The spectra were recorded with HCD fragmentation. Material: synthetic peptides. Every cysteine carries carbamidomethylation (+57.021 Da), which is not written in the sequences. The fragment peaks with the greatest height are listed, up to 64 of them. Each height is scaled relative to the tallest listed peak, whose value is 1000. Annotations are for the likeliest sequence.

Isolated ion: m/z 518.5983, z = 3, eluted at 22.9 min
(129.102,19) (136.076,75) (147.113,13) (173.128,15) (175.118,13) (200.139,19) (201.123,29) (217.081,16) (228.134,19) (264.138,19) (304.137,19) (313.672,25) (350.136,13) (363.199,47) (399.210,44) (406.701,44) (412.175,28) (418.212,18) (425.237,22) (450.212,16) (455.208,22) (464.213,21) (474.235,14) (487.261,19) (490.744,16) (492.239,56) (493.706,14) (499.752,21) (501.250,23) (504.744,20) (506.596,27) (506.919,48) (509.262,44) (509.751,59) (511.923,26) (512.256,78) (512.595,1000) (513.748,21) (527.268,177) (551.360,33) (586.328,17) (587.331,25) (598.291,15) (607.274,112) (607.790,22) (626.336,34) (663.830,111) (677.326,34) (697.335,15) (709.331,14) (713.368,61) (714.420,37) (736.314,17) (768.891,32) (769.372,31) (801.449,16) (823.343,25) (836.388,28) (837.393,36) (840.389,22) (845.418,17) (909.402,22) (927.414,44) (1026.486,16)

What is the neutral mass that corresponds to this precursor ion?
(m/z − 1.00728) × 3 = 1552.773 Da.

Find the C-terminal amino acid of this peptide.
Arginine, symbol R.

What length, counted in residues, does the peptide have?
Number of residues: 13.

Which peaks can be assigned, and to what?
175.118 [y1], 363.199 [y3], 492.239 [y4], 607.274 [y5], 304.137 [y5++], 736.314 [y6], 823.343 [y7], 412.175 [y7++], 493.706 [y8++], 663.830 [y11++], 713.368 [y12++], 228.134 [b2], 474.235 [y4-H2O], 598.291 [y10-H2O++], 551.360 [b5-NH3], 714.420 [b6-NH3], 801.449 [b7-NH3], 200.139 [a2], 512.595 [parent-H2O+++], 217.081 [SE internal], 136.076 [Imm-Y]

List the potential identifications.
QVIKVYSEDETSR
Estimated confidence: confident, 99%

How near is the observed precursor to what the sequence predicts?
-0.1 ppm, based on a calculated m/z of 518.5984.

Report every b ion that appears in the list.
b2.

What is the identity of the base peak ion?
The signal at m/z 512.595 is annotated parent-H2O+++: the whole peptide after loss of water.

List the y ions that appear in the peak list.
y1, y3, y4, y5, y6, y7, y8, y11 and y12.